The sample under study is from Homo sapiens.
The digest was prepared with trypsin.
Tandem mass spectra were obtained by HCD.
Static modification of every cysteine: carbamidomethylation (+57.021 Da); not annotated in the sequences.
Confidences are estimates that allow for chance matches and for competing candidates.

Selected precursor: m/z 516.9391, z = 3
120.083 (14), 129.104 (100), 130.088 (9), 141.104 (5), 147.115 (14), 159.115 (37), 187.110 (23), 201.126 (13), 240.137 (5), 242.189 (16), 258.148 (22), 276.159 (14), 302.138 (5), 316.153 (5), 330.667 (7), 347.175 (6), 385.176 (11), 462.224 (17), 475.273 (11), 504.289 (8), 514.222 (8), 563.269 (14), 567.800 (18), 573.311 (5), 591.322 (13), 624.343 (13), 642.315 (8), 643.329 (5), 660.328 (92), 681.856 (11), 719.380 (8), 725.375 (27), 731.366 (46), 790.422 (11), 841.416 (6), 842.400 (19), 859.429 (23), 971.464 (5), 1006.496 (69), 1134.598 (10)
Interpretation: VSDIKFQAPTGEEK (confidence 0.99)
PTMs: none
Chemical formula: C68H109N17O24
Calculated mass: 1547.7831 Da
Share of listed intensity explained: 91%
Cleavages seen: 12 of 13
Source protein: Pleckstrin homology domain-containing family O member 2 (PLEKHO2, Q8TD55)
Residues: 94-107
Organism: Homo sapiens
Peak labels:
- 147.12: y_1
- 276.16: y_2
- 462.22: y_4
- 563.27: y_5
- 660.33: y_6
- 330.67: y_6^2
- 731.37: y_7
- 859.43: y_8
- 1006.50: y_9
- 1134.60: y_10
- 567.80: y_10^2
- 624.34: y_11^2
- 681.86: y_12^2
- 725.38: y_13^2
- 187.11: b_2
- 302.14: b_3
- 129.10: y_1-H2O
- 130.09: y_1-NH3
- 258.15: y_2-H2O
- 642.32: y_6-H2O
- 841.42: y_8-H2O
- 842.40: y_8-NH3
- 159.12: a_2
- 242.19: int(IK)
- 316.15: int(SDI)
- 347.18: int(FQA)
- 385.18: int(PTGE)
- 475.27: int(KFQA)
- 504.29: int(DIKF)
- 514.22: int(PTGEE)
- 120.08: imm(F)